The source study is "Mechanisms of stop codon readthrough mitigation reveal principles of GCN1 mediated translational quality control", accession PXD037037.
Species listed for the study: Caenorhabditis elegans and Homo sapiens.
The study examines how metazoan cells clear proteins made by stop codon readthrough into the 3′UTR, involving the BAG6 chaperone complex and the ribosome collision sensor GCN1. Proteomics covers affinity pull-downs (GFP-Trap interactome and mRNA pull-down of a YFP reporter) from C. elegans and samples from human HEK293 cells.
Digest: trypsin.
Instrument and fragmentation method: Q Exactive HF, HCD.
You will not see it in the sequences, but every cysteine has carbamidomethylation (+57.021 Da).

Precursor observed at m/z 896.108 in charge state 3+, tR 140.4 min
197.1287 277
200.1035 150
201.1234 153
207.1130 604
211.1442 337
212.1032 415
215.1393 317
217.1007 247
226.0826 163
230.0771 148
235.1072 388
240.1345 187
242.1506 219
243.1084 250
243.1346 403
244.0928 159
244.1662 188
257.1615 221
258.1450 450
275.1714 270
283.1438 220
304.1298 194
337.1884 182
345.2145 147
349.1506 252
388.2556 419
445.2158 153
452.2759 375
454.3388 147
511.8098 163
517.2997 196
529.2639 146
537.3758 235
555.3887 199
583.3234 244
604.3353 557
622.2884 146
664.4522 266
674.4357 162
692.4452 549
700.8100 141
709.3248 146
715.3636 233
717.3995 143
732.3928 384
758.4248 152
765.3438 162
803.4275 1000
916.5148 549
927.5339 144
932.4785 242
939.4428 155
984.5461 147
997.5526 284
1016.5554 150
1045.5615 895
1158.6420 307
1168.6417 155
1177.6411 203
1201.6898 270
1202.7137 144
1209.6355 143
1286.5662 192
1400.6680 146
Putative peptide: FSSNDQVEHLENQLEIAQSELQK - very strong, 99%
Modified residues: none
Calculated mass: 2685.2882 Da
Share of listed intensity explained: 52%
Bond coverage: 12 of 22
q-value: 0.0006
Protein match: Golgin subfamily A conserved domain-containing protein (golg-2, Q19989)
Residues: 343-365
Organism: Caenorhabditis elegans
Neutral mass: 2685.302 Da
Order not fixed by the main ion series: F1-S2, S3-E11, Q22-K23
Explained peaks: {"803.43": "y7", "1045.56": "y9", "207.11": "a2", "604.34": "y5", "916.51": "y8", "258.15": "y2-17", "388.26": "y3", "243.13": "int LE", "235.11": "b2", "732.39": "y6", "215.14": "int LE-28", "1158.64": "y10", "275.17": "y2", "243.11": "int NQ", "217.10": "b2-18", "715.36": "y6-17", "257.16": "y2-18", "242.15": "int QL", "517.30": "y4", "304.13": "b3-18", "1286.57": "b11", "244.09": "int DQ", "200.10": "int AQ", "230.08": "int ND", "700.81": "b12^2+"}